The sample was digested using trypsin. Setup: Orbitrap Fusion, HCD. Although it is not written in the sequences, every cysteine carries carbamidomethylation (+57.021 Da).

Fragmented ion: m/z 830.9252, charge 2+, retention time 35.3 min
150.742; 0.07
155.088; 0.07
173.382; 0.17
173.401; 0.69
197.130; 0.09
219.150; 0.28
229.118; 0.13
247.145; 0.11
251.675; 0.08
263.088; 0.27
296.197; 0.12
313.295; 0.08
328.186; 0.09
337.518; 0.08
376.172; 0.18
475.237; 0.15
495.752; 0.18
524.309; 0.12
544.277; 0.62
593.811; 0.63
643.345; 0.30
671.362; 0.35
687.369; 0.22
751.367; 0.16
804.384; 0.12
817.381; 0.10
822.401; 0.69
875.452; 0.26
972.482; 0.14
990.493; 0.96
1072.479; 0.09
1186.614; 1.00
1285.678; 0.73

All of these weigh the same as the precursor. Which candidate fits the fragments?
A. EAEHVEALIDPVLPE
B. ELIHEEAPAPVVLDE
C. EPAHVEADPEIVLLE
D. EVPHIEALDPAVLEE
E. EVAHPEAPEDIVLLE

ELIHEEAPAPVVLDE, candidate B. The b and y ion matches total 0 for A, 13 for B, 0 for C, 1 for D and 1 for E.

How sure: 0.99
Identified fragments:
  1186.614 b11
  990.493 b9
  1285.678 b12
  822.401 b7
  593.811 b11^2+
  544.277 b10^2+
  671.362 y6
  643.345 b12^2+
  263.088 y2
  376.172 y3
  495.752 b9^2+
  751.367 b6
  475.237 y4
  972.482 b9-18
  229.118 LD internal
  804.384 b7-18
  296.197 PVV internal
  524.309 PVVLD internal
  328.186 VLD internal
  197.130 PV internal